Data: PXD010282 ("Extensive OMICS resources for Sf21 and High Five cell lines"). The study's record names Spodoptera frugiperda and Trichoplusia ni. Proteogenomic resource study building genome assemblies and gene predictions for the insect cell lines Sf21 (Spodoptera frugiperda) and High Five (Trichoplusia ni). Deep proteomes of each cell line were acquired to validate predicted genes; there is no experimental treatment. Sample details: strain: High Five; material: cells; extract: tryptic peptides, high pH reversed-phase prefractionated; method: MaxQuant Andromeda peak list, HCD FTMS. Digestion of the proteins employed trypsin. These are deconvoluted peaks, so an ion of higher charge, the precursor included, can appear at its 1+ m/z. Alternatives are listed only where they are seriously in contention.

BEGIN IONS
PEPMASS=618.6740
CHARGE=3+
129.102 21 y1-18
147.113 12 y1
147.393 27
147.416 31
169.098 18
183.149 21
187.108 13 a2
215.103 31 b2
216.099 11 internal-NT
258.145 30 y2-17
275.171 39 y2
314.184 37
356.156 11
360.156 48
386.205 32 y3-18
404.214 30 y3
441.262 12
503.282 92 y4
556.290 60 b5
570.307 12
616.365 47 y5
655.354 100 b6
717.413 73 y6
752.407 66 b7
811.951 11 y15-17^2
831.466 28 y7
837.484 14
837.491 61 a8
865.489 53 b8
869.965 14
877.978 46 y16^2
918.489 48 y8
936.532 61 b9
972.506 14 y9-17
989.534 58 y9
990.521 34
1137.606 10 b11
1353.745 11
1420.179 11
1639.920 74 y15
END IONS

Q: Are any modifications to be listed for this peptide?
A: Yes; deamidation on N2.

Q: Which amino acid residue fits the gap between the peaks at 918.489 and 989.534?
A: Spacing 71.045 -> alanine (A), residue mass 71.037.

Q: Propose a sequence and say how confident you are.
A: VN(+0.98)GQRVPIASNTIVEQK
Assignment confidence: 0.99

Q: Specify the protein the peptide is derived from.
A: Large ribosomal subunit protein uL30 (LOC113494180, A0A7E5VIM2, Trichoplusia ni), residues 176 to 192.